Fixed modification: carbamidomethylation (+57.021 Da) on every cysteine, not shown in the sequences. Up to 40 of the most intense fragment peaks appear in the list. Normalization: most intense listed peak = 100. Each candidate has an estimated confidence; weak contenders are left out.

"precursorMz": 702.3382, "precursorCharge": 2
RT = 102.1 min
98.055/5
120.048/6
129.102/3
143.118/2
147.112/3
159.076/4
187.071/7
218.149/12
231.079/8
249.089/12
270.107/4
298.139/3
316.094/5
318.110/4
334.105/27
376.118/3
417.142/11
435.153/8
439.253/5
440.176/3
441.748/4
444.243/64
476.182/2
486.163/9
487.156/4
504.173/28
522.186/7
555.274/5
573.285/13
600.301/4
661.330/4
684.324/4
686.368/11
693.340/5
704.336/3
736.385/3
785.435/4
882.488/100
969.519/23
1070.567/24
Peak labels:
129.10  y1-H2O
147.11  y1
159.08  a2
187.07  b2
218.15  y2
231.08  M[+15.9949]T-H2O internal
249.09  M[+15.9949]T internal
270.11  b3-CH4SO
298.14  PEA internal
316.09  b3-H2O
334.11  b3
417.14  b4-H2O
435.15  b4
439.25  PVLE internal
441.75  y8++
444.24  y4
504.17  b5-H2O
522.19  b5
555.27  y5-H2O
573.29  y5
600.30  y11-H2O++
686.37  y6
785.44  y7
882.49  y8
969.52  y9
1070.57  y10
Shortlist:
  DAM[+15.9949]TSPVLEPEAK 99%
Formula: C59H98N14O23S
Share of listed intensity explained: 87%
Backbone bonds with an ion: 10 of 12
Precursor neutral mass: 1402.662 Da
Residues the ladder does not order: D1-A2, P10-E11

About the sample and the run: Sample conditions: organism: Synechococcus; treatment: cyanophage infection. Digestion enzyme: trypsin. Note that the data were acquired on Q Exactive with HCD fragmentation.